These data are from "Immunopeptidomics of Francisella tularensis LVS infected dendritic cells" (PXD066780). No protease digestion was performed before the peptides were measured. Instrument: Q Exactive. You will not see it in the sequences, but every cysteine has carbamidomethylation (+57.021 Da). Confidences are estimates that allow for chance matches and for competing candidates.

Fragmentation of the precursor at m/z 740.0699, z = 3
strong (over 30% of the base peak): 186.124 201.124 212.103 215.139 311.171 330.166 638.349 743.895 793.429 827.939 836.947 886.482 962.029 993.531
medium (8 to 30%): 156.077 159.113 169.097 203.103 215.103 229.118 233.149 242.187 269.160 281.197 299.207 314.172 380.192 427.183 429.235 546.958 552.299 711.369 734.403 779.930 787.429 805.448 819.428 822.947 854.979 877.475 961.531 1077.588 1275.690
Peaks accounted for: b2-NH3 at 169.10, b2 at 186.12, DL-CO internal at 201.12, PN internal at 212.10, VD internal at 215.10, y2-H2O at 215.14, DL internal at 229.12, y2 at 233.15, KL internal at 242.19, b3-H2O at 281.20, b3 at 299.21, PNV internal at 311.17, VVD internal at 314.17, y3-H2O at 330.17, y4-H2O at 429.24, b12(2+) at 638.35, b14(2+) at 743.90, b15(2+) at 793.43, b16-H2O(2+) at 827.94, b16(2+) at 836.95, b17-H2O(2+) at 877.48, b17(2+) at 886.48, b19(2+) at 993.53, b10 at 1077.59, b12 at 1275.69
Assignment: GKLTGM[Oxidation]AFRVPTPNVSVVDLT [probable, 90%]
Modified residues: oxidation on M6; Elemental formula: C98H164N26O30S; Monoisotopic mass: 2217.1827 Da; Precursor error: +2.3 ppm; Share of listed intensity explained: 77%; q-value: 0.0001; Neutral mass: 2217.188 Da; Order not shown by the fragments: G1-K2, T4-V10, P11-T12, P13-N14, V18-D19, L20-T21